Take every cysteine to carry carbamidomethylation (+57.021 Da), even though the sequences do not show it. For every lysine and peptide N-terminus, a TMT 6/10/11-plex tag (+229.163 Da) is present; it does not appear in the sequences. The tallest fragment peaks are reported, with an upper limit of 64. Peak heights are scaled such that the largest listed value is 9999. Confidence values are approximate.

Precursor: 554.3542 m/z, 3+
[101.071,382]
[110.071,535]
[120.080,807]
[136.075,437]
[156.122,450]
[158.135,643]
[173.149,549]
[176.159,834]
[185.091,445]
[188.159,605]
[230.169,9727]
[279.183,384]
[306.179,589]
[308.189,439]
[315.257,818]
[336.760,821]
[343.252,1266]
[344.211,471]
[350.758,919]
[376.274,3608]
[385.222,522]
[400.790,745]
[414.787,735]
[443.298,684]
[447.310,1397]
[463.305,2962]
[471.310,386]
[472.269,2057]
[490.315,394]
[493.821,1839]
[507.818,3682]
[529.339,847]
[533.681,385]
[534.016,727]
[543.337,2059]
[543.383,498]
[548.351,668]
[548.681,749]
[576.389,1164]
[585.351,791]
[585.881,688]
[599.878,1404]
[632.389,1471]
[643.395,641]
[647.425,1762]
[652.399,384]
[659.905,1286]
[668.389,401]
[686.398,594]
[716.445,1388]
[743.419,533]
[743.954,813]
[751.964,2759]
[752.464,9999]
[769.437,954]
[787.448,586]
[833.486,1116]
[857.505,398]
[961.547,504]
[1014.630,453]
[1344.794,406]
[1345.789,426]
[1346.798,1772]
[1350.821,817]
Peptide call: IKQEAGLSK
Confidence in the match: 55%
Alternative assignments: IKQEGALSK, 45%
Neutral mass: 1660.041 Da
Labelled peaks (first sequence): 230.169 tag ion | 376.274 y1 | 463.305 y2 | 543.337 b6^2+ | 472.269 y7-18^2+ | 599.878 b7^2+ | 659.905 y8^2+ | 343.252 b1 | 576.389 y3 | 833.486 y6 | 350.758 b2^2+ | 315.257 a1 | 548.681 p-17^3+ | 414.787 b3^2+ | 548.351 p-18^3+ | 643.395 b8^2+ | 686.398 KQEA internal | 961.547 y7 | 344.211 y5-17^2+ | 101.071 imm. Q

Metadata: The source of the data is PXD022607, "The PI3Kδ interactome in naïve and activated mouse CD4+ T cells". The sample was sourced from Mus musculus. Experimental condition: material: CD4+ T cell blasts; extract: streptavidin affinity purification; mixed: p110δ-AviTag vs control pull-down, unstimulated vs TCR-stimulated. The proteins underwent trypsin digestion. Instrument: Q Exactive Plus, HCD.